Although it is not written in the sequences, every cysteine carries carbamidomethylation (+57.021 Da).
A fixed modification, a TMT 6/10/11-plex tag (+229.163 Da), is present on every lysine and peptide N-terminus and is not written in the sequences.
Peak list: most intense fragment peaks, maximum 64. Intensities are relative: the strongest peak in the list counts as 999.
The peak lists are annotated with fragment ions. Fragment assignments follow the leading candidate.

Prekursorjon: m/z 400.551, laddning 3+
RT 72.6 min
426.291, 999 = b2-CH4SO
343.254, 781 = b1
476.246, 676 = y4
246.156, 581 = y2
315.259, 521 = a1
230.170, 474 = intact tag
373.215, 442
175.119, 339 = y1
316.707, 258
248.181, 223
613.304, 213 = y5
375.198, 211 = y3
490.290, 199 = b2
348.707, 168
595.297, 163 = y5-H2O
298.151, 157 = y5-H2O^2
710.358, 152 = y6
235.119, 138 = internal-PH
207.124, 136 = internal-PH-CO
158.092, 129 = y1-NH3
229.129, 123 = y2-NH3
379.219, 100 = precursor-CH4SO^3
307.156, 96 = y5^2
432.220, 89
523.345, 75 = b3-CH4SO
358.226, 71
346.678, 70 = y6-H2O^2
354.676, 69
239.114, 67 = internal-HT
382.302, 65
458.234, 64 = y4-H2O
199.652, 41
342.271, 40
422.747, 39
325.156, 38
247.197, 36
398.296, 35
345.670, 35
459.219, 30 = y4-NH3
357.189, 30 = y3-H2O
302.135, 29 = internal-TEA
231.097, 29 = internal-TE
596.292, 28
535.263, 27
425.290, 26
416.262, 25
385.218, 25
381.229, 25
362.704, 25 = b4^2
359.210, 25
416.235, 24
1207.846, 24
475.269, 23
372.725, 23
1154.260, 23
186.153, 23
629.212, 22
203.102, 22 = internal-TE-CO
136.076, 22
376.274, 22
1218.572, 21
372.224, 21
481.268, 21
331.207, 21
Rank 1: IM[+15.9949]PHTEAR
Assignment confidence: 99%
PTMs: oxidation on M2; Theoretical neutral mass: 1198.6331 Da; Matched intensity: 76%; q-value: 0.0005; Protein: Medium-chain acyl-CoA ligase ACSF2, mitochondrial (ACSF2, Q96CM8); Neutral mass: 1198.631 Da; Residues whose order the peaks leave open: none

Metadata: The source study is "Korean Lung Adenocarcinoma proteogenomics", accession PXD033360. Sampled organism(s): Homo sapiens. Sample details: material: lung tissue; clinical group: never-smoker lung adenocarcinoma without EGFR or ALK alteration; extract: tryptic peptides, high-pH reversed-phase fraction, global proteome; fraction: 12. The digestion used trypsin. Precursors were fragmented using HCD; instrument: Q Exactive.